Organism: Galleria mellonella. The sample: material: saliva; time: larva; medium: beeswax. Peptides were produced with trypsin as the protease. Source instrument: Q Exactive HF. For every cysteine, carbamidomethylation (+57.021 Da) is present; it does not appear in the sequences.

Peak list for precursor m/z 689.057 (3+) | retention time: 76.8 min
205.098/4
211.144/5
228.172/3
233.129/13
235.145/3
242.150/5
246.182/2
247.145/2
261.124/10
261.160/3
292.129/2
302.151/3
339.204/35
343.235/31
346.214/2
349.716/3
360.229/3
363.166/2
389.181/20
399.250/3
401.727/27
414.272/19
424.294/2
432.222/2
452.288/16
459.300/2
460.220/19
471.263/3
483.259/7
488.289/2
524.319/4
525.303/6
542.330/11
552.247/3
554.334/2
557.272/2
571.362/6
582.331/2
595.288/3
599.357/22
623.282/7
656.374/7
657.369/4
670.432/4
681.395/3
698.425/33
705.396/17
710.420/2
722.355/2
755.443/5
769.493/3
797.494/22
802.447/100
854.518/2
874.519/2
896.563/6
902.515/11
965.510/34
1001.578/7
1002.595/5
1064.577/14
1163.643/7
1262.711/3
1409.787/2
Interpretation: GFPLQLFVVVYPYQAPVK
Est. probability: 99%
Alternative assignments: n/a
Molecular formula: C104H153N21O23 | Intensity explained: 85% | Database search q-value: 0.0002 | Residues the ladder does not order: G1-F2, L4-L6, V17-K18
Fragment matches:
205.098/4 b2
211.144/5 int PL
228.172/3 y2-H2O
233.129/13 int YP-CO
235.145/3 ?
242.150/5 int LQ
246.182/2 y2
247.145/2 int FV
261.124/10 int YP
261.160/3 int LF
292.129/2 int YQ
302.151/3 b3
339.204/35 int PLQ
343.235/31 y3
346.214/2 int FVV
349.716/3 ?
360.229/3 int LFV
363.166/2 int YQA
389.181/20 int PYQ
399.250/3 ?
401.727/27 y7²⁺
414.272/19 y4
424.294/2 ?
432.222/2 ?
452.288/16 int PLQL
459.300/2 int LFVV
460.220/19 int PYQA
471.263/3 ?
483.259/7 y8²⁺
488.289/2 int QLFV
524.319/4 ?
525.303/6 y5-NH3
542.330/11 y5
552.247/3 int YPYQ
554.334/2 ?
557.272/2 int PYQAP
571.362/6 ?
582.331/2 y10²⁺
595.288/3 ?
599.357/22 int PLQLF
623.282/7 ?
656.374/7 b6
657.369/4 ?
670.432/4 ?
681.395/3 ?
698.425/33 int PLQLFV
705.396/17 y6
710.420/2 ?
722.355/2 ?
755.443/5 ?
769.493/3 ?
797.494/22 ?
802.447/100 y7
854.518/2 ?
874.519/2 a8
896.563/6 ?
902.515/11 b8
965.510/34 y8
1001.578/7 b9
1002.595/5 ?
1064.577/14 y9
1163.643/7 y10
1262.711/3 y11
1409.787/2 y12